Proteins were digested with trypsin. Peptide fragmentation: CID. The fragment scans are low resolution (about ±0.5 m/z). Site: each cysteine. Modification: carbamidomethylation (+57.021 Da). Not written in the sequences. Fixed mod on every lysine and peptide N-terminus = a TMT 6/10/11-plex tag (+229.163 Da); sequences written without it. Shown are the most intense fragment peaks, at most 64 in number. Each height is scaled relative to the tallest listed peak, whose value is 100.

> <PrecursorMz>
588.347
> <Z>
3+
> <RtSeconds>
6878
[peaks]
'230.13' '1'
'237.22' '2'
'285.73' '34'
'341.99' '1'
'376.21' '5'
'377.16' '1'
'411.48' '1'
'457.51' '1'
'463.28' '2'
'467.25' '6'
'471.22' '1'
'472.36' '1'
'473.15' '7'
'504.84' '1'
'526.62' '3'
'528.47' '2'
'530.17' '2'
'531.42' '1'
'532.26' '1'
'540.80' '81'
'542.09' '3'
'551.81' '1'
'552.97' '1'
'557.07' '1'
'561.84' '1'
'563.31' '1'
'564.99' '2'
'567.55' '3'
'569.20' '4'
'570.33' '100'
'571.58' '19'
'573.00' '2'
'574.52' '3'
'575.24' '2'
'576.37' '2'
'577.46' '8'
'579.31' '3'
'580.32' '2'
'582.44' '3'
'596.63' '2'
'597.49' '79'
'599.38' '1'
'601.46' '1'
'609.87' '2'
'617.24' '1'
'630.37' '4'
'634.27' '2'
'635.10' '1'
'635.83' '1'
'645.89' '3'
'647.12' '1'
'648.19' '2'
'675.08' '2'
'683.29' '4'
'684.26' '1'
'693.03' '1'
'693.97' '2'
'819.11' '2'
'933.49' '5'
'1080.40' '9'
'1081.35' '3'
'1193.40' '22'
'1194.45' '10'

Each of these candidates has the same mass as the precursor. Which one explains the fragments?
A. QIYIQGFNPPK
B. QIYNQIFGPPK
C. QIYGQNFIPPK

(C)

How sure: almost certain
Identified fragments: 570.33 y3, 540.80 b7 2+, 597.49 b8 2+, 285.73 y3 2+, 1193.40 b8, 1194.45 b8 M+1, 1080.40 b7, 473.15 y2, 467.25 b6 2+, 376.21 y1, 933.49 b6, 683.29 y4, 645.89 b9 2+, 1081.35 b7 M+1, 582.44 p-H2O 3+, 684.26 y4 M+1, 377.16 y1 M+1